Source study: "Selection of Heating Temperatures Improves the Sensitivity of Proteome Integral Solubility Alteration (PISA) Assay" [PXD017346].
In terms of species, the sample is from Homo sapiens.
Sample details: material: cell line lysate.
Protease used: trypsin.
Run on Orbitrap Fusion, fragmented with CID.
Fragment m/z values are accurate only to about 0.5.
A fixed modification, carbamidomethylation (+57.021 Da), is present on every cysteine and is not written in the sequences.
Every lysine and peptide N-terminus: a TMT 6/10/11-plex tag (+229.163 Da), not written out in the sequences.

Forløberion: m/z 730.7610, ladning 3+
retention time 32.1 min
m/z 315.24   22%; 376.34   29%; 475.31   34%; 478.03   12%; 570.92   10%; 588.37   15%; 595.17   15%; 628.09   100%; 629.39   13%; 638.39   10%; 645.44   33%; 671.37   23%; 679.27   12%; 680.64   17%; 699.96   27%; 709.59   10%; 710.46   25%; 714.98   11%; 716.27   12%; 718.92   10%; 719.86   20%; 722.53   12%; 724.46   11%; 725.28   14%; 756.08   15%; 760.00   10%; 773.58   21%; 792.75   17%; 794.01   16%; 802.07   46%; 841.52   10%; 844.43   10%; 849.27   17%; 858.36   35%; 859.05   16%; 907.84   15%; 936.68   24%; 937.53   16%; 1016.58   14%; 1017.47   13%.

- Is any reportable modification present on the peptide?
  No, none to report.

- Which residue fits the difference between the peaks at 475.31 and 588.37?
  Gap: 113.06 | Match: leucine or isoleucine (L/I) | Residue mass: 113.08

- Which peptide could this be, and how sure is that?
  1. RQDVLLGQDSGFGLVK (prob. 99%)

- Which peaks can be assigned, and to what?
  b9^2 628.09, b13^2 802.07, b14^2 858.36, y2 475.31, y4 645.44, y1 376.34, b11^2 699.96, b4-18 710.46, y7 936.68, b10^2 671.37, b3^2 315.24, b12^2 773.58, y7 13C 937.53, y3 588.37, b3 629.39, b6^2 478.03, b5 841.52

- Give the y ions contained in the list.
  y1, y2, y3, y4 and y7.

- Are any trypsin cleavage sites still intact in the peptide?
  1 left uncut: after R1.